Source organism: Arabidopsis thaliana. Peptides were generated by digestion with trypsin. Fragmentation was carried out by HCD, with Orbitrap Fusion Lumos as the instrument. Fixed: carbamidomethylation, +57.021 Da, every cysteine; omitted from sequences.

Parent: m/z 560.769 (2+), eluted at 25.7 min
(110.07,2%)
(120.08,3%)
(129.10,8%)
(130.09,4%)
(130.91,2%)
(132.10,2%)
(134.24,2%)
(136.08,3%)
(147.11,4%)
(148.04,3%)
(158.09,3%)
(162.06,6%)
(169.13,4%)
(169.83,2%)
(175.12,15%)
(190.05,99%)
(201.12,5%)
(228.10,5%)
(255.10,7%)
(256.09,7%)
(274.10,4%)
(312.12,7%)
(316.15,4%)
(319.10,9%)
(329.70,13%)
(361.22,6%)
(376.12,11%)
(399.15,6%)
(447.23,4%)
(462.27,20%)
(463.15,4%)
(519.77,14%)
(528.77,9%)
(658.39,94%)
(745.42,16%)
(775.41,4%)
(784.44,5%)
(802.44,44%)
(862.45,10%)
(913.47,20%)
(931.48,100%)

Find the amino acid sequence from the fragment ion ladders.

For the precursor at m/z 560.769 in charge state 2+, the neutral mass is 1119.523 Da.

y series | from C-terminus | start H2O + H+ (19.018):
y1 175.12: +156.10 = R
y3 361.22: +186.10 = a gap (could be S + V, in either order)
y4 462.27: +101.05 = T
y6 658.39: +196.12 = a gap (could be P + V, in either order)
y7 745.42: +87.03 = S
y8 802.44: +57.02 = G
y9 931.48: +129.04 = E
Last y -> MH+ (whole peptide): 189.05 = M(+15.99) with the terminal +42.01

b-ion series, N-terminus onward, starting at 1.007 (a proton):
b1 190.05: +189.04 = M(+15.99) with the terminal +42.01
b2 319.10: +129.05 = E
b3 376.12: +57.02 = G
b4 463.15: +87.03 = S

Reading, N- to C-terminus: (ac)-M(ox)EGS[196.12]T[186.10]R (unresolved stretches are given as masses).

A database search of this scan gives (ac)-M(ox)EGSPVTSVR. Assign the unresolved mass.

196.12 = PV (calculated 196.121)
186.10 = SV (calculated 186.100)
Calculated mass 1119.523 Da; observed 1119.523 Da.

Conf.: very strong, 99%
Fragment matches: y1-NH3 = 158.09 | a1 = 162.06 | y1 = 175.12 | b1 = 190.05 | internal VT = 201.12 | b2-CH4SO = 255.10 | internal EGS-H2O = 256.09 | internal EGS = 274.10 | b3-CH4SO = 312.12 | b2 = 319.10 | y6^2 = 329.70 | y3 = 361.22 | b3 = 376.12 | b4-CH4SO = 399.15 | y4 = 462.27 | b4 = 463.15 | p-CH4SO^2 = 528.77 | y6 = 658.39 | y7 = 745.42 | y8-H2O = 784.44 | y8 = 802.44 | y9-H2O = 913.47 | y9 = 931.48